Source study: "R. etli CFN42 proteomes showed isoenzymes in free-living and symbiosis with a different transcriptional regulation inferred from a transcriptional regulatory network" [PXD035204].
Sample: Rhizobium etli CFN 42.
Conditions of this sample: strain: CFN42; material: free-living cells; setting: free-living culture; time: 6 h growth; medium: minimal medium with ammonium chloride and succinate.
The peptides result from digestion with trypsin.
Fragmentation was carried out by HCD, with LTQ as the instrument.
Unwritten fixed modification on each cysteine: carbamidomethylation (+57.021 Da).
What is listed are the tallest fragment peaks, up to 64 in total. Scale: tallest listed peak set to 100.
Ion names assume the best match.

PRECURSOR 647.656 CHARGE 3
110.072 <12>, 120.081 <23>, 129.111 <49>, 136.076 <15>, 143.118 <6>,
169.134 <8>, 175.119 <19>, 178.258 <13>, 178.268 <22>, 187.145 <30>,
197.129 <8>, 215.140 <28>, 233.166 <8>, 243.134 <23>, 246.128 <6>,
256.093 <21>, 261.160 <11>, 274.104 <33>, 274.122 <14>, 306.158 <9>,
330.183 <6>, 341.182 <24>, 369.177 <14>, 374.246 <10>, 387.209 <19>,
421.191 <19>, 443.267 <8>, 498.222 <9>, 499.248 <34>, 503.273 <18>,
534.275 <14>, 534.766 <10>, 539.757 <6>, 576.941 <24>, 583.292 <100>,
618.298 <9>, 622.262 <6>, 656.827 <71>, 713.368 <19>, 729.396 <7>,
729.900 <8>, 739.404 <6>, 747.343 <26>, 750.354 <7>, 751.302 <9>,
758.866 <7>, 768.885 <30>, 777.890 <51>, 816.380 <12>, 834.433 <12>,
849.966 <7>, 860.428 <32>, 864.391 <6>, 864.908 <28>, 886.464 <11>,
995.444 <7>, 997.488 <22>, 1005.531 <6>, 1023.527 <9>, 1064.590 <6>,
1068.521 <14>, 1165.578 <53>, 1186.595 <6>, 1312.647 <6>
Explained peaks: 175.119 (y1), 503.273 (y4), 618.298 (y5), 747.343 (y6), 860.428 (y7), 997.488 (y8), 499.248 (y8²⁺), 1068.521 (y9), 534.766 (y9²⁺), 1165.578 (y10), 583.292 (y10²⁺), 1312.647 (y11), 656.827 (y11²⁺), 713.368 (y12²⁺), 777.890 (y13²⁺), 834.433 (y14²⁺), 274.104 (b3), 768.885 (y13-H2O²⁺), 256.093 (b3-H2O), 369.177 (b4-H2O), 498.222 (b5-H2O), 187.145 (internal-TI-CO), 197.129 (internal-TI-H2O), 215.140 (internal-TI), 233.166 (internal-IF-CO), 243.134 (internal-IE), 261.160 (internal-IF), 306.158 (internal-PAH), 110.072 (imm(H)), 120.081 (imm(F))
Top candidate: GDTIEIFPAHLEDAAWR
Confidence in the match: uncertain, 60%
Other candidates: GDTIELFPAHLEDAAWR [outside chance, 35%]
The sequence fits with Ile and with Leu.